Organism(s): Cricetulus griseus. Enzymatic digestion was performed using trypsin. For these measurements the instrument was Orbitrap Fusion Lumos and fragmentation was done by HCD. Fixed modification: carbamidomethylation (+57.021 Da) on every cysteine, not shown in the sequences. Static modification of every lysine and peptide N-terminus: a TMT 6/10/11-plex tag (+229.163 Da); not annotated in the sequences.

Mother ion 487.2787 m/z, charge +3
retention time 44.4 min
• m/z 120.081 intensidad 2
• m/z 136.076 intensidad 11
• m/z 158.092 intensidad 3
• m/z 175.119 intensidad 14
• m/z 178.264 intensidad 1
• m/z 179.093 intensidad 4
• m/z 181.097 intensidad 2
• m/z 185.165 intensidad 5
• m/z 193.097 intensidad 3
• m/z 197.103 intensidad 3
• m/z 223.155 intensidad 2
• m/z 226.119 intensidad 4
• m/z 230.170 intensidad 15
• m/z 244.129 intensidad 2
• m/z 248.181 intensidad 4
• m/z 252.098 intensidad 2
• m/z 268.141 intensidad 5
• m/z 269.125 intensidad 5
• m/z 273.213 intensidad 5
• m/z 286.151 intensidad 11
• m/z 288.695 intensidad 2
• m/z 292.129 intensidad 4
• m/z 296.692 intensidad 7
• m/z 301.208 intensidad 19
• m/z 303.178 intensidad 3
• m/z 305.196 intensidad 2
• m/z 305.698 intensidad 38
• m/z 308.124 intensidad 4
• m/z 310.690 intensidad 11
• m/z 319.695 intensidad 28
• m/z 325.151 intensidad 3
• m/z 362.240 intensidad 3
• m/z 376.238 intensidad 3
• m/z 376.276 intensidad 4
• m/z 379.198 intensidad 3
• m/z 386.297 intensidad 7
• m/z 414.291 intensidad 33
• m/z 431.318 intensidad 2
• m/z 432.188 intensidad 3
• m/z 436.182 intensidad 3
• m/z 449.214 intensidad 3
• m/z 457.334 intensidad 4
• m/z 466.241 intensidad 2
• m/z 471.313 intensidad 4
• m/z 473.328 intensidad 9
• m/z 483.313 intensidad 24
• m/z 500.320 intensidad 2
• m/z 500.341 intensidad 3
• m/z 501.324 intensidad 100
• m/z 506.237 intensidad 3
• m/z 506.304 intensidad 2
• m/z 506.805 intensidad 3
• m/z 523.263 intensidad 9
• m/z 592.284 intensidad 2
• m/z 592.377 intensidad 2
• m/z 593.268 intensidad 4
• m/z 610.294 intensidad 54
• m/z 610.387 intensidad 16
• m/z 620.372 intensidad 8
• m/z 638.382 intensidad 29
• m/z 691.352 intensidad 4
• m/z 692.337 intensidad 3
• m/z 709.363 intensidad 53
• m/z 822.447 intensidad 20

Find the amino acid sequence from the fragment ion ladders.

Precursor record: m/z 487.2787 | charge 3+ | neutral mass 1458.814 Da.

y ions in order from the C-terminus, measured from water plus a proton (19.018):
y1 175.119: +156.101 = R
y2 303.178: +128.059 = Q
y3 466.241: +163.063 = Y
y4 523.263: +57.022 = G
y5 610.294: +87.031 = S
y6 709.363: +99.069 = V
y7 822.447: +113.084 = L/I
MH+ minus the last y ion: 637.37 = residues not identified by this step

The b series goes from the N-terminus, and its starting value is a proton (1.007):
b1 301.208: +300.201 = A with the terminal +229.16
b2 414.291: +113.083 = L/I
b3 501.324: +87.033 = S
b4 638.382: +137.058 = H

The matching peptide is AISHLVSGYQR; 1458.815 Da is its calculated mass. The masses do not tell L from I, so that choice is not read from the ladders.

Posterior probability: 99%
Peak labels:
- 501.324: b3
- 610.294: y5
- 709.363: y6
- 414.291: b2
- 638.382: b4
- 319.695: b4(2+)
- 483.313: b3-H2O
- 822.447: y7
- 301.208: b1
- 610.387: a4
- 230.170: tag ion
- 175.119: y1
- 136.076: Y immonium
- 286.151: y2-NH3
- 310.690: b4-H2O(2+)
- 473.328: a3
- 523.263: y4
- 620.372: b4-H2O
- 386.297: a2
- 273.213: a1
- 226.119: internal-VSG-H2O
- 691.352: y6-H2O
- 308.124: internal-SGY
- 593.268: y5-NH3
- 292.129: internal-YQ
- 158.092: y1-NH3
- 449.214: y3-NH3
- 376.238: b5(2+)
- 692.337: y6-NH3
- 436.182: internal-SGYQ
- 506.237: y4-NH3
- 303.178: y2
- 466.241: y3
- 592.284: y5-H2O
- 244.129: internal-VSG